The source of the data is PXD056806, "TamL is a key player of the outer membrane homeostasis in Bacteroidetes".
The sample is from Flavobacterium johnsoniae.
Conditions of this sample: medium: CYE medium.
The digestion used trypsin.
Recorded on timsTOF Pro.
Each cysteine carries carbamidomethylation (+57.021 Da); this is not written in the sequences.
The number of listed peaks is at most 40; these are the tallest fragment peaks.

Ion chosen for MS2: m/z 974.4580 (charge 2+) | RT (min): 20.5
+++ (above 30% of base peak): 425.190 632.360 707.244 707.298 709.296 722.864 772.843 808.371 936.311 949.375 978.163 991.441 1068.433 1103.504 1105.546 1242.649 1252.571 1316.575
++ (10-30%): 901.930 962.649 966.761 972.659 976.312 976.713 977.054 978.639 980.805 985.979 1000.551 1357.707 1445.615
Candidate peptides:
- GDSSSASDNKHMVEVAVSK (high)
PTMs: none
Chemical formula: C78H130N24O32S
Monoisotopic mass: 1946.9004 Da
Explained intensity: 37%
Cleavages seen: 5 of 18
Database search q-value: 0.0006
Taxon: Flavobacterium johnsoniae
Residues whose order the peaks leave open: G1-D8, N9-K10, H11-V13, A16-K19
Assigned peaks: [(949.375, "b(10)"), (1316.575, "b(13)"), (632.360, "y(6)"), (1068.433, "b(11)-H2O"), (772.843, "b(15)²⁺"), (707.244, "b(8)"), (1445.615, "b(14)")]